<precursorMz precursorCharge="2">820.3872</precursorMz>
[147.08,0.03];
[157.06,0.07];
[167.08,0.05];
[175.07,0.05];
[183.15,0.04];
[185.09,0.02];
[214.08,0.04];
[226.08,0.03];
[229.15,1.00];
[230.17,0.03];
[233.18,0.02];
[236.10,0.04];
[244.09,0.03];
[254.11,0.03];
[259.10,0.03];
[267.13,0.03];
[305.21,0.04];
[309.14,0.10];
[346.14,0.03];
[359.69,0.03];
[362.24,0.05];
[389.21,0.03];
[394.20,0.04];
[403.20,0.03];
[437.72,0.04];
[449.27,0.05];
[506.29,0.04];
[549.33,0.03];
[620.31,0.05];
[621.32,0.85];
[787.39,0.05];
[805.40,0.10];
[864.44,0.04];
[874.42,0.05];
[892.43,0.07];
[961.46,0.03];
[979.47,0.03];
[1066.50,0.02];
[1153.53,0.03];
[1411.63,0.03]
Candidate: (tmtpro)-GSGDPSSSSSSGNPL
Conf.: 0.99
PTMs: a TMTpro tag on the N-terminus
Calculated mass: 1638.7658 Da
Explained intensity: 82%
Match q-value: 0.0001
Organism: Homo sapiens
Measured neutral mass: 1638.760 Da
Termini: one end was not made by the enzyme
Stretches of unproven order: P5-S6, S11-N13, P14-L15
Peak assignments:
147.08,SS-CO internal
157.06,SS-H2O internal
167.08,PS-H2O internal
175.07,SS internal
185.09,PS internal
229.15,y2
259.10,SGN internal
305.21,cleaved tag
346.14,SSGN internal
362.24,b1
449.27,b2
506.29,b3
621.32,b4
787.39,b6-H2O
805.40,b6
864.44,a7
874.42,b7-H2O
892.43,b7
961.46,b8-H2O
979.47,b8
1066.50,b9
1153.53,b10
1411.63,b13

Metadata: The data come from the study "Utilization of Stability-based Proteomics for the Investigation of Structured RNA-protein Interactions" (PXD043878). Derived from Homo sapiens. Recorded for this sample: strain: LNCaP; material: nuclear lysate. The peptides result from digestion with trypsin. The measurements used Orbitrap Exploris 480 as the mass spectrometer and HCD for fragmentation.